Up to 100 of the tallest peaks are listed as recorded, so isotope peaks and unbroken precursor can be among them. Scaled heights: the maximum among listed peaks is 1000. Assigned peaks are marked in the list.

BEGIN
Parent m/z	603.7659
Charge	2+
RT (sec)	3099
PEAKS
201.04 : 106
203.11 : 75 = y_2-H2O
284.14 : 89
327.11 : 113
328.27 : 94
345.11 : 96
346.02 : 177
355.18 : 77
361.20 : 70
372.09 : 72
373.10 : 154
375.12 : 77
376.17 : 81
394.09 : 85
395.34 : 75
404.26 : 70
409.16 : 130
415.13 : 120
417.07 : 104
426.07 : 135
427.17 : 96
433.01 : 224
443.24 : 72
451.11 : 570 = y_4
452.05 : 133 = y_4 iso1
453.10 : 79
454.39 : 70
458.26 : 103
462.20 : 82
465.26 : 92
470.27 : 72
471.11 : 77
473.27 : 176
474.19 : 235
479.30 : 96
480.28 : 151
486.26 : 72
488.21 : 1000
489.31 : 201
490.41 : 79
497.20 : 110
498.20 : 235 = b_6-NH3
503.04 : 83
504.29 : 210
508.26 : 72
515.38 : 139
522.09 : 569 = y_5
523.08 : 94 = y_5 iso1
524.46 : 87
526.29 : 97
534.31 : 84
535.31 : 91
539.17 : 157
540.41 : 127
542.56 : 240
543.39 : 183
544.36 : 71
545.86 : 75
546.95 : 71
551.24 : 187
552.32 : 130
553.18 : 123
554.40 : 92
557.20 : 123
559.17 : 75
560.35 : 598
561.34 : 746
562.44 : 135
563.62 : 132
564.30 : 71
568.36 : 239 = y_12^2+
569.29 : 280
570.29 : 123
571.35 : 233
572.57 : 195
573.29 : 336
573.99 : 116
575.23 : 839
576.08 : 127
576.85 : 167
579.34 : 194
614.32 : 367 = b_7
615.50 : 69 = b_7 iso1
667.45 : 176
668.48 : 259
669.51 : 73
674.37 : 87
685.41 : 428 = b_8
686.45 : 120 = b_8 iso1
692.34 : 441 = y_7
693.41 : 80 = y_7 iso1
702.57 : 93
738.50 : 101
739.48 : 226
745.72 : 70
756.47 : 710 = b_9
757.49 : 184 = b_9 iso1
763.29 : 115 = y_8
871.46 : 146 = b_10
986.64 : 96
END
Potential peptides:
* AGGSK(carb)AVAADDDS (0.90)
PTMs: carbamylation on K5
Chemical formula: C46H75N15O23
Calculated monoisotopic mass: 1205.5160 Da
Intensity explained: 26%
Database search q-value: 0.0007
Protein match: Protein H2A.7 (H2A-4, Q43312)
Protein positions: 122-134
Order not shown by the fragments: G2-K5, D11-S13

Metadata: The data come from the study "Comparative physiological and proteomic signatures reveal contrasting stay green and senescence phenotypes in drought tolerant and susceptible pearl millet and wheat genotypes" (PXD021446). Species listed for the study: Triticum aestivum and [Pennisetum] glaucum subsp. monodii. Comparative physiological and proteomic study of drought stress responses in drought-tolerant and susceptible genotypes of pearl millet (843-22B, ICTP8203) and wheat (White Fife, TRI 5630). Roots, leaves and seeds were collected from well-watered control and drought-stressed plants with four biological replicates per condition to define stay-green and senescence proteome signatures. Recorded for this sample: extract: total protein, SDS-PAGE pre-fractionated, in-gel tryptic digest. Digestion protease: trypsin. Run on LTQ Orbitrap Elite, fragmented with CID. Fragment masses are of low resolution, good to about 0.5 m/z.